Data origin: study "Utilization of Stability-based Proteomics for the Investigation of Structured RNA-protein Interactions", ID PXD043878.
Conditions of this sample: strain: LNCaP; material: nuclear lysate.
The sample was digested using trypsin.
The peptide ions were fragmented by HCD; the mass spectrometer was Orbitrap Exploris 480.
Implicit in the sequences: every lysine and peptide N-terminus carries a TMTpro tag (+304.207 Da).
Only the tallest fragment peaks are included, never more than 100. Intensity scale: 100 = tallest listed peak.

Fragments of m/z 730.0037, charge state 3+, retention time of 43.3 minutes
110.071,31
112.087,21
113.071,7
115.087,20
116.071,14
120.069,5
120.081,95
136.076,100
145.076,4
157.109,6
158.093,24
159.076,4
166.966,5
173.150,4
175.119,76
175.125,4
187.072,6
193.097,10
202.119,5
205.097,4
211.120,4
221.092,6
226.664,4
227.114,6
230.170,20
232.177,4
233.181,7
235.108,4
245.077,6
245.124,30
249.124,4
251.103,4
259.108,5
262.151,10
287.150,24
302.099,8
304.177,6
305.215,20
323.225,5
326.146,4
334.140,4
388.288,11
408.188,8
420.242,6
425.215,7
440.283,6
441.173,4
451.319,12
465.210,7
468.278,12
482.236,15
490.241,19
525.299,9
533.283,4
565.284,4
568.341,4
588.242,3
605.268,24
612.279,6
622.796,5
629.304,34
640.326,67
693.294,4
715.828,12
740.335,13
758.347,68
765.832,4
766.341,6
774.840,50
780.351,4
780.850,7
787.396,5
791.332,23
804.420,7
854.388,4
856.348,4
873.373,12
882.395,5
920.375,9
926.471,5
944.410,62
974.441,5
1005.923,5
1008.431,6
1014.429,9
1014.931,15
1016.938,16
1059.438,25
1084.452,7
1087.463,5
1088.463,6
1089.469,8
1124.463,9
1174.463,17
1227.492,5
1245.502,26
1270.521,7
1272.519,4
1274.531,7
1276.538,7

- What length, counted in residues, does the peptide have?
  The peptide has 16 residues.

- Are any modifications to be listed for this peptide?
  No modification to report.

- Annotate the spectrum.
  - y1 +R, 175.119
- y2 +S, 262.151
- y3 +Y, 425.215
- y4 +G, 482.236
- y5 +F, 629.304
- y6 +E, 758.347
- y7 +D, 873.373
- y8 +A, 944.410
- y9 +D, 1059.438
- y10 +D, 1174.463
- y11 +A, 1245.502
- y13^2+ +FR, 774.840
- b1 +Y, 468.278
- b2 +G, 525.299
- b3 +D, 640.326
- b4 +F, 787.396
- b7^2+ +RAD, 565.284
- b8^2+ +D, 622.796
- b10^2+ +AD, 715.828
- b11^2+ +E, 780.351
- b13^2+ +FG, 882.395
- y1-18, 157.109
- y1-17, 158.093
- y2-17, 245.124
- y3-17, 408.188
- y4-17, 465.210
- y5-17, 612.279
- y6-18, 740.335
- y7-17, 856.348
- y11-18, 1227.492
- y13-18^2+, 765.832
- b5-17, 926.471
- a1, 440.283
- internal AD-28, 159.076
- internal AD, 187.072
- internal GY-28, 193.097
- internal FG, 205.097
- internal GY, 221.092
- internal DE, 245.077
- internal YS, 251.103
- internal ADD, 302.099
- internal FR, 304.177
- internal EFG, 334.140
- internal DFRA, 490.241
- Imm-R-17, 112.087
- Imm-F, 120.081
- Imm-Y, 136.076
- intact tag, 305.215
- b11^2+ M+1, 780.850

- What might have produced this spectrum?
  {"YGDFRADDADEFGYSR": "99%"}